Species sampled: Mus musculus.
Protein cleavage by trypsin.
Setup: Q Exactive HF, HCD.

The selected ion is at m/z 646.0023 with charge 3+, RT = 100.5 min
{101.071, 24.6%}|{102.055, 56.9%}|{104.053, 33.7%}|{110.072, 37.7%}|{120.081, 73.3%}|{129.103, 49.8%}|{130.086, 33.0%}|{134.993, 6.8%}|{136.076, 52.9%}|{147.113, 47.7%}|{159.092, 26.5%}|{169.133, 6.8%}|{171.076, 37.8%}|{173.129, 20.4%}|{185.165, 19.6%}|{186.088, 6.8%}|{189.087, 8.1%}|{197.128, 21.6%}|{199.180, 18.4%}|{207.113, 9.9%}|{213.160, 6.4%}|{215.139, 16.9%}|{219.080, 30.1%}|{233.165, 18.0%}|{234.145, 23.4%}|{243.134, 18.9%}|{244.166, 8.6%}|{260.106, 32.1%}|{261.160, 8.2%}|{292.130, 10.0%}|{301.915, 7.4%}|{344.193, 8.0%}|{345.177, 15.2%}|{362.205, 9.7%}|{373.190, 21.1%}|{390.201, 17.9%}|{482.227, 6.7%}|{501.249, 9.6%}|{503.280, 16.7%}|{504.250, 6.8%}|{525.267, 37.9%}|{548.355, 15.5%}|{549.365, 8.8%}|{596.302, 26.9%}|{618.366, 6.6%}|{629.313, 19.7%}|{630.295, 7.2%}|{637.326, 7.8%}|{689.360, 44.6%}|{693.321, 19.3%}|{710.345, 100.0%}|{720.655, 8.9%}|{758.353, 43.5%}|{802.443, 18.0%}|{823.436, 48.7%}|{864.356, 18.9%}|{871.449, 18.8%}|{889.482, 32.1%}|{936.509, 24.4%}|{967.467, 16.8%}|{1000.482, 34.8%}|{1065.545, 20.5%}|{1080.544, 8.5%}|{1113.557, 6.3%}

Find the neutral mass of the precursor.
1934.985 Da, found by subtracting 1.00728 from the m/z and multiplying the difference by 3.

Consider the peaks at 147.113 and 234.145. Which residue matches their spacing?
The difference is 87.032, which corresponds to serine (S), residue mass 87.032.

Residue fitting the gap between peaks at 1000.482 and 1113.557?
The separation is 113.075, consistent with leucine or isoleucine (L/I) at residue mass 113.084.

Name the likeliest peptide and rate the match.
- MQLQQELELLNAYQSK (0.99)

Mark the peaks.
101.07 [Imm-Q]; 102.06 [Imm-E]; 104.05 [Imm-M]; 129.10 [y1-H2O]; 130.09 [y1-NH3]; 136.08 [Imm-Y]; 147.11 [y1]; 186.09 [int(NA)]; 215.14 [int(EL-CO)]; 234.15 [y2]; 243.13 [int(EL)]; 260.11 [b2]; 292.13 [int(YQ)]; 344.19 [y3-H2O]; 345.18 [y3-NH3]; 362.21 [y3]; 373.19 [b3]; 501.25 [b4]; 525.27 [y4]; 596.30 [y5]; 629.31 [b5]; 693.32 [y6-NH3]; 710.35 [y6]; 758.35 [b6]; 823.44 [y7]; 871.45 [b7]; 936.51 [y8]; 1000.48 [b8]; 1065.55 [y9]; 1113.56 [b9]

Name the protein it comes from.
Serine/threonine-protein kinase TAO1 (Taok1, Q5F2E8), residues 803 to 818.